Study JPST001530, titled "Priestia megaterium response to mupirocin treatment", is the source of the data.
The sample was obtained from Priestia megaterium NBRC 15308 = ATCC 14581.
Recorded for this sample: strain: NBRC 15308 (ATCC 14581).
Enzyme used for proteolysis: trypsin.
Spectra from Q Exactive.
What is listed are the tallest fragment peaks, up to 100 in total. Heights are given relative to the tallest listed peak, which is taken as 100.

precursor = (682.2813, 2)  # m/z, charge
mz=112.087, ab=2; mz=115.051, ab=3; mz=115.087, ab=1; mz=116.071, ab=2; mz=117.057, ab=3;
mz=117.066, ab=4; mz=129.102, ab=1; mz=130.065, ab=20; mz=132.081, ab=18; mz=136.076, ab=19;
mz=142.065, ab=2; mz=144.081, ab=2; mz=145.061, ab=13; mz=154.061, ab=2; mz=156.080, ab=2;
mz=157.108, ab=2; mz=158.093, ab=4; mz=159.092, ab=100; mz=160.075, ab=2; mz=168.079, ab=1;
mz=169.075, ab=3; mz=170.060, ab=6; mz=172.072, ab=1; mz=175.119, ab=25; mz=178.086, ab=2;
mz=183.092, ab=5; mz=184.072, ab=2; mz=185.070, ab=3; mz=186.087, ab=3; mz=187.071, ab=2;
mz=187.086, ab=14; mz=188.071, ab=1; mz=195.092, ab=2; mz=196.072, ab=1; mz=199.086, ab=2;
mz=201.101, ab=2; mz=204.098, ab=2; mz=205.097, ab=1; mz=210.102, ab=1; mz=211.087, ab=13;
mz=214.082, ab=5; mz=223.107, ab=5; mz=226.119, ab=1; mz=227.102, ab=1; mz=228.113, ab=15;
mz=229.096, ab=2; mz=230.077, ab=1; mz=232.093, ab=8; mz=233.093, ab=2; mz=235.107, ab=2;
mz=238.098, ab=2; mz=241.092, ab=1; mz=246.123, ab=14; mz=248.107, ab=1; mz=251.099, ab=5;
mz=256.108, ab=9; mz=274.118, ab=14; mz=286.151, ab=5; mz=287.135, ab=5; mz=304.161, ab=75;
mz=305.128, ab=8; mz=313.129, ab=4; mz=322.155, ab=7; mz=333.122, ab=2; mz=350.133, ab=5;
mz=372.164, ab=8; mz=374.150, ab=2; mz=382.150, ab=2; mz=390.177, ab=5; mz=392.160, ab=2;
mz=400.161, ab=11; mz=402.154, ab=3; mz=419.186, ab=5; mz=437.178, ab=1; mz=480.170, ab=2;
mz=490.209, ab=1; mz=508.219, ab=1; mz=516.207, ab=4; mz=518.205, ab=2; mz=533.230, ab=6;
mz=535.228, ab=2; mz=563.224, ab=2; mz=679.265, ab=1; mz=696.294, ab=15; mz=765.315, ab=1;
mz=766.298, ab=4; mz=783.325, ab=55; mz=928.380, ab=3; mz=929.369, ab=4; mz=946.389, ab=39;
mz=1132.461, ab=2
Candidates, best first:
- SGSWYSYNDER (99%)
Molecular formula: C59H78N16O22; Monoisotopic mass: 1362.5477 Da; Bond coverage: 9 of 10; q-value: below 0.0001; Measured neutral mass: 1362.548 Da
Marked peaks: Imm-R-NH3 at 112.09, a2 at 117.07, Imm-Y at 136.08, b2 at 145.06, y1-H2O at 157.11, y1-NH3 at 158.09, Imm-W at 159.09, y1 at 175.12, a3 at 204.10, b3-H2O at 214.08, int ND at 230.08, b3 at 232.09, int SW-CO at 246.12, int SW-H2O at 256.11, int SW at 274.12, y2-H2O at 286.15, y2-NH3 at 287.14, y2 at 304.16, b4-H2O at 400.16, y3 at 419.19, int SWY at 437.18, int SYND at 480.17, y4-NH3 at 516.21, y4 at 533.23, b5-H2O at 563.22, y5-NH3 at 679.27, y5 at 696.29, y6-H2O at 765.32, y6-NH3 at 766.30, y6 at 783.33, y7-H2O at 928.38, y7-NH3 at 929.37, y7 at 946.39, y8 at 1132.46